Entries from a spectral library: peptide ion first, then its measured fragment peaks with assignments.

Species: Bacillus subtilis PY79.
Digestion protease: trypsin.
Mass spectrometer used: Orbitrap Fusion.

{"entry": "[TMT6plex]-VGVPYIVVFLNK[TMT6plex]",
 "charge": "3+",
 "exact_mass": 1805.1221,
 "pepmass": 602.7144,
 "productMz": [120.081, 123.042, 137.058, 149.037, 171.150, 176.160, 178.237, 181.084, 195.100, 197.079, 199.145, 209.079, 211.095, 219.150, 225.161, 230.171, 233.129, 233.166, 239.126, 247.145, 248.182, 253.142, 259.268, 261.125, 267.122, 283.117, 301.245, 313.163, 325.163, 329.240, 330.271, 339.179, 341.159, 346.215, 374.210, 376.277, 381.190, 386.262, 399.201, 413.217, 457.336, 473.238, 473.294, 485.331, 489.362, 490.321, 501.290, 582.383, 586.379, 619.368, 705.453, 717.452, 732.448, 744.445, 745.448, 750.474, 830.537, 849.542, 857.531, 858.532, 929.607, 948.613, 957.600, 1056.668],
 "int": [96, 19, 10, 10, 17, 17, 12, 27, 12, 15, 14, 73, 10, 29, 17, 186, 11, 44, 22, 22, 91, 63, 320, 15, 24, 17, 12, 17, 29, 24, 12, 14, 11, 11, 12, 158, 16, 64, 15, 30, 61, 27, 52, 440, 11, 415, 13, 159, 17, 14, 14, 109, 34, 17, 999, 329, 130, 119, 10, 747, 15, 35, 256, 39],
 "assignment": ["imm. F", "", "", "", "int. VV-CO", "", "", "", "", "", "int. VV", "", "", "int. VF-CO", "", "cleaved tag", "int. PY-CO", "", "", "int. VF", "", "", "", "int. PY", "", "", "a1", "", "", "b1", "", "", "", "int. VVF", "int. PYI", "y1", "", "b2", "", "", "a3", "", "y2-NH3", "b3", "", "y2", "", "b4", "y3-NH3", "", "", "a5", "", "", "b5", "y4", "a6", "y5", "", "b6", "a7", "y6", "b7", "b8"]}
Certainty: firm

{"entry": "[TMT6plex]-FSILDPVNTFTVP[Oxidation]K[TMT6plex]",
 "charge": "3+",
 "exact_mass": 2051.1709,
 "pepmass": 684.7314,
 "productMz": [120.081, 159.092, 169.134, 178.236, 183.150, 185.093, 197.129, 198.088, 216.098, 230.171, 245.166, 248.182, 259.269, 271.144, 311.173, 313.245, 328.199, 329.240, 332.162, 349.244, 376.277, 377.240, 401.273, 443.283, 464.273, 471.314, 477.325, 485.284, 489.326, 500.305, 514.321, 548.362, 571.343, 577.357, 588.394, 599.374, 613.390, 616.620, 656.434, 689.442, 690.442, 695.424, 709.373, 715.419, 787.462, 805.470, 821.823, 857.564, 859.494, 902.523, 956.632, 973.591, 1001.591, 1089.687, 1097.717, 1115.636, 1166.770, 1202.772, 1231.731, 1315.857, 1462.926, 2073.337, 2461.447, 2532.482],
 "int": [153, 45, 55, 35, 45, 39, 35, 39, 62, 252, 35, 369, 798, 53, 54, 41, 77, 39, 38, 59, 142, 42, 39, 44, 102, 48, 46, 35, 260, 38, 90, 34, 31, 204, 44, 69, 88, 30, 30, 70, 191, 122, 39, 29, 35, 999, 31, 47, 43, 176, 87, 70, 149, 84, 57, 32, 60, 131, 47, 123, 47, 44, 204, 114],
 "assignment": ["imm. F", "", "", "", "", "", "", "", "", "cleaved tag", "y2²⁺", "", "", "", "int. PVN", "", "", "", "", "a1", "y1", "b1", "", "", "b2", "y2-H2O", "", "", "y2", "", "", "", "", "b3", "y3", "", "", "", "", "y4", "b4", "", "", "", "b5-H2O", "b5", "", "", "", "b6", "", "a7", "b7", "", "", "b8", "", "", "", "", "", "", "", ""]}
Certainty: good

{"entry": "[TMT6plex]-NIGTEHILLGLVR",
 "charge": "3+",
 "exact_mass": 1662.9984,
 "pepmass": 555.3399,
 "productMz": [102.055, 110.071, 120.081, 175.119, 199.181, 221.104, 223.156, 227.176, 230.171, 248.181, 249.099, 251.151, 257.161, 259.269, 262.185, 267.110, 270.182, 284.198, 315.177, 343.255, 344.214, 369.287, 370.246, 376.277, 383.266, 397.282, 427.269, 429.304, 442.324, 444.294, 457.299, 473.330, 514.321, 540.352, 557.379, 571.342, 587.374, 597.358, 615.369, 631.346, 653.437, 670.464, 700.386, 716.417, 726.401, 743.409, 744.412, 773.538, 783.548, 791.438, 817.453, 834.462, 835.463, 837.444, 853.476, 863.462, 881.471, 920.608, 966.561, 994.558, 1049.652, 1107.639, 1505.886, 1664.010],
 "int": [24, 533, 24, 119, 32, 25, 46, 29, 97, 32, 22, 20, 65, 222, 17, 32, 21, 82, 26, 26, 92, 34, 19, 40, 20, 37, 30, 42, 42, 174, 87, 30, 106, 26, 288, 32, 55, 92, 224, 22, 26, 734, 41, 218, 122, 17, 999, 15, 379, 18, 20, 16, 41, 36, 194, 109, 662, 92, 48, 101, 17, 39, 36, 145],
 "assignment": ["imm. E", "imm. H", "", "y1", "int. IL-CO", "", "int. HI-CO", "int. IL", "cleaved tag", "", "int. EH-H2O", "int. HI", "y2-NH3", "", "", "int. EH", "int. GLV", "int. LLG", "", "", "b1", "", "y3-NH3", "", "int. LGLV", "int. ILLG", "y4-NH3", "a2", "", "y4", "b2", "", "b3", "y5-NH3", "y5", "", "a4", "b4-H2O", "b4", "", "y6-NH3", "y6", "", "a5", "b5-H2O", "", "b5", "", "y7", "", "", "", "", "", "a6", "b6-H2O", "b6", "y8", "a7", "b7", "y9", "b8", "", "precursor"]}
Certainty: firm